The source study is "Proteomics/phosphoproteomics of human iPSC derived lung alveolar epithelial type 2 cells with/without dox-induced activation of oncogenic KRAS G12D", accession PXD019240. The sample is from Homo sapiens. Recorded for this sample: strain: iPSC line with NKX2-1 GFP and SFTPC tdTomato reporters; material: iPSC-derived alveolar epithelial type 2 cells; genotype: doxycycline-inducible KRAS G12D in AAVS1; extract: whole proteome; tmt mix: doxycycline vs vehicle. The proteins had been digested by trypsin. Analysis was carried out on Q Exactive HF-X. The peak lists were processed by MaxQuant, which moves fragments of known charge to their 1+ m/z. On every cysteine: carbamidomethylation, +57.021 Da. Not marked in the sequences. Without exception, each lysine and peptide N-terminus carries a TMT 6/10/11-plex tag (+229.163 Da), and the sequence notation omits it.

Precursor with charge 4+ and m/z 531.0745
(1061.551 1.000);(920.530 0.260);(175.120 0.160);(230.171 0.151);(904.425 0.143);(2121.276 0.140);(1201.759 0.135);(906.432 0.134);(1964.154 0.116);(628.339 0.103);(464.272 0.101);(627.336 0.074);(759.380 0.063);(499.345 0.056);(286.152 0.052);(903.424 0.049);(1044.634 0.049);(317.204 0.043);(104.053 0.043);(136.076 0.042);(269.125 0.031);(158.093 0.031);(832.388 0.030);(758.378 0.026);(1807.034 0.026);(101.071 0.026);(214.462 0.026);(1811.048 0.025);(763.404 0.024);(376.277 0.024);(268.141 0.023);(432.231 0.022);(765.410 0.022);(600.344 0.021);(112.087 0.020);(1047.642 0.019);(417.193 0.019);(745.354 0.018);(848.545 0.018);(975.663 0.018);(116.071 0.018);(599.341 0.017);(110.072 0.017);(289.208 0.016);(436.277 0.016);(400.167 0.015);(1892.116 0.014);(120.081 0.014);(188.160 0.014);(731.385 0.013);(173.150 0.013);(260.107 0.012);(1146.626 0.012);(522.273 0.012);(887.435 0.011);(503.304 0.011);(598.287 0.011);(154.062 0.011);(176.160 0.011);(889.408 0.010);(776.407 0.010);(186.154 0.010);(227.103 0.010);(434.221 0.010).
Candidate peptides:
- SKMDPELEKK - 90%
Modified residues: only the fixed ones
Elemental formula: C83[13C]16H169N17[15N]4O26S
Share of listed intensity explained: 23%
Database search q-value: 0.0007
Measured neutral mass: 2120.269 Da
Order not shown by the fragments: K2-D4, P5-E6, L7-K9
Fragment ions: 104.053 M immonium; 230.171 whole tag; 289.208 a1; 317.204 b1; 376.277 y1; 920.530 b4; 975.663 y4; 1146.626 b6; 1201.759 y6; 2121.276 prec